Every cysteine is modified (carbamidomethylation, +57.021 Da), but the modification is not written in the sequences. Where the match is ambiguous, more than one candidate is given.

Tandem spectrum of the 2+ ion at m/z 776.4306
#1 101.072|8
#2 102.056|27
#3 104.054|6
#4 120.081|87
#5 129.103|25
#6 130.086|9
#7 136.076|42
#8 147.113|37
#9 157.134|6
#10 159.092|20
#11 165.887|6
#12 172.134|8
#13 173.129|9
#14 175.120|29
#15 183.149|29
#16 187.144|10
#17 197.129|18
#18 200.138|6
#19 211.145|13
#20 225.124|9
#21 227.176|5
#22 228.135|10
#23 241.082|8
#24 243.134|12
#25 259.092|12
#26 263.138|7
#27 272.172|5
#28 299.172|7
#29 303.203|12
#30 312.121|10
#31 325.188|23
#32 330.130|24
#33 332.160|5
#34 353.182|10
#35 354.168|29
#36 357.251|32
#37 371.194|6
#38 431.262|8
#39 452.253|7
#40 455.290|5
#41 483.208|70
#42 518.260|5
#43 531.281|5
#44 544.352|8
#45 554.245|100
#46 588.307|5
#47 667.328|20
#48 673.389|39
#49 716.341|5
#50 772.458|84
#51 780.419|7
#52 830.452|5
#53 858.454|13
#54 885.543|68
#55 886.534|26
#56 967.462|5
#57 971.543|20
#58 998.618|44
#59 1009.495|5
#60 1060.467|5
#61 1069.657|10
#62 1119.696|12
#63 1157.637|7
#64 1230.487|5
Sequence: (pyro)-QLEEALLVEIQGVK
Match probability: 90%
Runners-up: none found
Modified residues: cyclisation to pyroglutamate on the N-terminus
Chemical formula: C70H118N16O23
Calculated monoisotopic mass: 1550.8556 Da
Mass error: -5.7 ppm
Bonds covered: 11 of 13
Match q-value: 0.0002
Protein match: Flagellar attachment zone protein 1 conserved domain-containing protein (Tb10.70.7320, Q38CF6)
Position in protein: 1371-1384
Taxon: Trypanosoma brucei
Neutral mass: 1550.847 Da
Labelled peaks: 101.072 = Q immonium, 102.056 = E immonium, 129.103 = y1-H2O, 130.086 = y1-NH3, 147.113 = y1, 197.129 = a2, 225.124 = b2, 227.176 = internal LL, 241.082 = internal EE-H2O, 243.134 = internal LE, 259.092 = internal EE, 299.172 = internal IQG, 303.203 = y3, 312.121 = internal EEA-H2O, 330.130 = internal EEA, 353.182 = internal EIQ-H2O, 354.168 = b3, 371.194 = internal EIQ, 431.262 = y4, 455.290 = internal LLVE, 483.208 = b4, 544.352 = y5, 554.245 = b5, 667.328 = b6, 673.389 = y6, 772.458 = y7, 780.419 = b7, 885.543 = y8, 998.618 = y9, 1069.657 = y10

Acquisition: The sample was prepared from Trypanosoma brucei. Conditions of this sample: material: cells; time: bloodstream form. The enzyme used for digestion was trypsin. What were the spectra measured on? Q Exactive. Where isotope peaks gave a fragment's charge, it was converted to its singly charged m/z.